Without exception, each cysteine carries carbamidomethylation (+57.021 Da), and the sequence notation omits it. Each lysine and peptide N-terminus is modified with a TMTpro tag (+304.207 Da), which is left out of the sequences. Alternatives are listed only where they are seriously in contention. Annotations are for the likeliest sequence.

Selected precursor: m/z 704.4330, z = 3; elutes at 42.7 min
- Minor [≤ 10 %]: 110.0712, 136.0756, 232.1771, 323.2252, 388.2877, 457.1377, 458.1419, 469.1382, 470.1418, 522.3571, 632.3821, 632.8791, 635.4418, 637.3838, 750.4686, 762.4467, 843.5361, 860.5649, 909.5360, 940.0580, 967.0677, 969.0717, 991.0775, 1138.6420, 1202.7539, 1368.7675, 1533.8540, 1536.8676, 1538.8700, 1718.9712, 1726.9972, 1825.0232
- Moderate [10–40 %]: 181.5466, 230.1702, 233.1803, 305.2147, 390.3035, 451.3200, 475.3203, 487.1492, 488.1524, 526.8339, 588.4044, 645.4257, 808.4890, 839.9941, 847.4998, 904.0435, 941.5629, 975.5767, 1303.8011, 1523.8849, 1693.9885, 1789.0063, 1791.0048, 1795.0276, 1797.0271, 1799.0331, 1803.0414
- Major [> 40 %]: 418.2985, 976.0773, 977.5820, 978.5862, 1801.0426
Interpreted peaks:
b1: 418.2985
y1: 451.3200
y13 2+: 847.4998
tag ion: 305.2147
a1: 390.3035
y11: 1523.8849
y13: 1693.9885
b2: 475.3203
b3: 588.4044
b4: 645.4257
b5: 808.4890
y9: 1303.8011
immonium Y: 136.0756
y5-NH3: 843.5361
y11 2+: 762.4467
b6: 909.5360
b8: 1138.6420
y8: 1202.7539
y5: 860.5649
Matches:
* IGLGYTQTLRPGVK [0.99]
Modified residues: only the fixed ones | Chemical formula: C84[13C]14H165N21[15N]4O25 | Monoisotopic mass: 2110.2760 Da | Precursor error: +0.6 ppm | Matched intensity: 30% | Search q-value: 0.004 | Measured neutral mass: 2110.277 Da

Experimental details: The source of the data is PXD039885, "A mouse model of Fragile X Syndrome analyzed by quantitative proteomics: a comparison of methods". The sample was sourced from Mus musculus. Sample details: material: cerebellum; tmt mix: wild type and Fmr1 knockout. The proteins were cleaved with trypsin. Data were collected with HCD fragmentation on Orbitrap Eclipse.